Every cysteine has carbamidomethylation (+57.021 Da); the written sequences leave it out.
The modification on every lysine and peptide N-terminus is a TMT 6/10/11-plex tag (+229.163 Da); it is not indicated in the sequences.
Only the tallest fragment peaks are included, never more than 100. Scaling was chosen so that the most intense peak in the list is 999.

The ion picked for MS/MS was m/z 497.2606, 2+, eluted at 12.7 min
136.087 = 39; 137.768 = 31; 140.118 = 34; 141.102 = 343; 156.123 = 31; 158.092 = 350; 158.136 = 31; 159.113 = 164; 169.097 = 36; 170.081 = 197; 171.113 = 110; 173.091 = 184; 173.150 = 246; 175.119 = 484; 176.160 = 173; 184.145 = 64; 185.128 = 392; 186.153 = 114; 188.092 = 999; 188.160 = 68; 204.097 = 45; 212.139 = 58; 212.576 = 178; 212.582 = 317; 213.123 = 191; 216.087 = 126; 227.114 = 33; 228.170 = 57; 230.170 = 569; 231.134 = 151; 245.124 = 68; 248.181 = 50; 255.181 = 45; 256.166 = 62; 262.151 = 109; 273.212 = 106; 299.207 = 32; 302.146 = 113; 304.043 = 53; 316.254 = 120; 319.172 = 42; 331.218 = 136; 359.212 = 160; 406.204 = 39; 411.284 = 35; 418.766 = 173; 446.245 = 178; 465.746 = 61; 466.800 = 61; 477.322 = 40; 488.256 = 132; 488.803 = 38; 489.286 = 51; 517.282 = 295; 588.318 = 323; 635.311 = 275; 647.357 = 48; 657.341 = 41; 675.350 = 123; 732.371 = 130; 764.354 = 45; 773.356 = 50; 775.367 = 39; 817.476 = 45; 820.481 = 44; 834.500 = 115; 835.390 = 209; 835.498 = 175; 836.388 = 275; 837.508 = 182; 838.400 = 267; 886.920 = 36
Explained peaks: 175.119 = y1+, 262.151 = y2+, 319.172 = y3+, 406.204 = y4+, 635.311 = y7+, 359.212 = b1+, 446.245 = b2+, 517.282 = b3+, 588.318 = b4+, 675.350 = b5+, 732.371 = b6+, 158.092 = y1-NH3+, 245.124 = y2-NH3+, 302.146 = y3-NH3+, 657.341 = b5-H2O+, 331.218 = a1+, 489.286 = a3+, 647.357 = a5+, 488.256 = p-H2O++, 230.170 = whole tag
Top hit: ESAASGSR - 0.99
Mods: only the fixed ones; Chemical formula: C36[13C]4H69N12[15N]O16; Theoretical neutral mass: 992.5090 Da; Mass error: -2.3 ppm; Explained intensity: 35%; Cleavages seen: 7 of 7; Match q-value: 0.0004; Protein match: 182 kDa tankyrase-1-binding protein (Tnks1bp1, P58871); Organism: Mus musculus; Residues the ladder does not order: none

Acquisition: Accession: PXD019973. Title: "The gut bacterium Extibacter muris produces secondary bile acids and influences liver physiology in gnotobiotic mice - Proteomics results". Species: Mus musculus. Sample details: material: liver. The sample was digested using trypsin. Instrument = Q Exactive HF.